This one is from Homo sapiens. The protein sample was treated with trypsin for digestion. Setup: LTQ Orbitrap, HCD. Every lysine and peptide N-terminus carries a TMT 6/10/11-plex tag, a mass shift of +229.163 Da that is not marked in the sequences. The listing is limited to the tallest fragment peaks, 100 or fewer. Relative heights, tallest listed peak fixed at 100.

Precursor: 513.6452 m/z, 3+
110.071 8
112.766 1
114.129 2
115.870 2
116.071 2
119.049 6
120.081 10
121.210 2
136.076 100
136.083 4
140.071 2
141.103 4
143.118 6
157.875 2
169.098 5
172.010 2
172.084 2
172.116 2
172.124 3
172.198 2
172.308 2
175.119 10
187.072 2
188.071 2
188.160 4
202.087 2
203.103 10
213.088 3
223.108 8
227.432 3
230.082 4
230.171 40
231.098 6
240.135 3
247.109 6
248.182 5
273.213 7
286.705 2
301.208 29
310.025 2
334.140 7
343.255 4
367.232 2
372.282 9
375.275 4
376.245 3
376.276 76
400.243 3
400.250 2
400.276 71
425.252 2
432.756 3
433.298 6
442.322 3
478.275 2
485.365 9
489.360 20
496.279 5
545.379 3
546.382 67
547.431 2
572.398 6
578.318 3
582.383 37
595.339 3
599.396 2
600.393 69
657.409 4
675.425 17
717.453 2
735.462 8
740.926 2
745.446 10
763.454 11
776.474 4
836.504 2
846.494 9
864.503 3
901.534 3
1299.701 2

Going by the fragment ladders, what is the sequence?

Neutral mass 1537.914 Da (precursor m/z 513.6452, 3+).

y series, C-terminal residue first, counted from water plus a proton (19.018):
y1 376.276: +357.258 = K(+229.16)
y2 489.360: +113.084 = L/I
y3 546.382: +57.022 = G
y4 675.425: +129.043 = E
y5 776.474: +101.049 = T
Gap between the last y ion and the whole peptide (MH+): 762.45 = residues left unassigned

b series from the N-terminal end, starting value H+ (1.007):
b1 301.208: +300.201 = A with the terminal +229.16
b2 400.276: +99.068 = V
b4 600.393: +200.117 = possibly L/I + S, or T + V (order not shown)
b5 763.454: +163.061 = Y
b6 864.503: +101.049 = T

That gives AV[gap 200.117]YTEGLK; these steps do not settle the rest. Each L may be isoleucine.

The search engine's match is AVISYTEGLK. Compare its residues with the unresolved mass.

The gap of 200.117 is IS, calculated 200.116.
Total: 1537.912 Da calculated, 1537.914 Da from the precursor.

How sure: 99%
Annotated peaks:
ion	m/z
immonium Y	136.076
int. EG	187.072
int. TE-CO	203.103
int. TE-H2O	213.088
intact tag	230.171
int. TE	231.098
a(1)	273.213
b(1)	301.208
a(2)	372.282
y(1)	376.276
b(2)	400.276
a(3)	485.365
y(2)	489.360
y(3)	546.382
a(4)	572.398
b(4)-H2O	582.383
b(4)	600.393
y(4)-H2O	657.409
y(4)	675.425
a(5)	735.462
b(5)-H2O	745.446
b(5)	763.454
y(5)	776.474
a(6)	836.504
b(6)-H2O	846.494
b(6)	864.503